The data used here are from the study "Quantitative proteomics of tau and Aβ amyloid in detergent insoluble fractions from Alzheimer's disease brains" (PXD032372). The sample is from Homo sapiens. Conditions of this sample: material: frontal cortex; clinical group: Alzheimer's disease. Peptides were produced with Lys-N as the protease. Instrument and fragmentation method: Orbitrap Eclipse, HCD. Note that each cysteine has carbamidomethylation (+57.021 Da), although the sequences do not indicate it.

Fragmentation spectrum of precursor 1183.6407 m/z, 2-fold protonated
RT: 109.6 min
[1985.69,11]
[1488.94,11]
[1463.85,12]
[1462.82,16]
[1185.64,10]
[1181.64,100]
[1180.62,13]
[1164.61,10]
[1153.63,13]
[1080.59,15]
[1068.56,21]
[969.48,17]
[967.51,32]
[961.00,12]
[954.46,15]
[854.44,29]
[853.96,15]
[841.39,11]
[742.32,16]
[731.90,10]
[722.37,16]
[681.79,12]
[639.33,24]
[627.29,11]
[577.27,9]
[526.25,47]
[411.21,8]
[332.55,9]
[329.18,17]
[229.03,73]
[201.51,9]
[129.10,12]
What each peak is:
* 1185.64 = y11+
* 969.48 = b9+
* 1068.56 = b10+ +V
* 1181.64 = b11+ +L
* 1462.82 = b14+ +PLA
* 731.90 = b14++
* 853.96 = b16++ +ED
* 961.00 = b18++ +IT
* 1164.61 = b11-NH3+
* 329.18 = internal ITN
* 526.25 = internal PLAED
* 639.33 = internal PLAEDI
Likeliest peptide: KVPTADLEDVLPLAEDITNILS
P(correct): 90%
Could also be: nothing close
Modifications: none
Chemical formula: C105H176N24O37
Monoisotopic mass: 2365.2628 Da
Share of listed intensity explained: 47%
Cleavages seen: 6 of 21
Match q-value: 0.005
Source protein: Vitamin D-binding protein (GC, P02774)
Location: 242-263
Organism: Homo sapiens
Precursor neutral mass: 2365.267 Da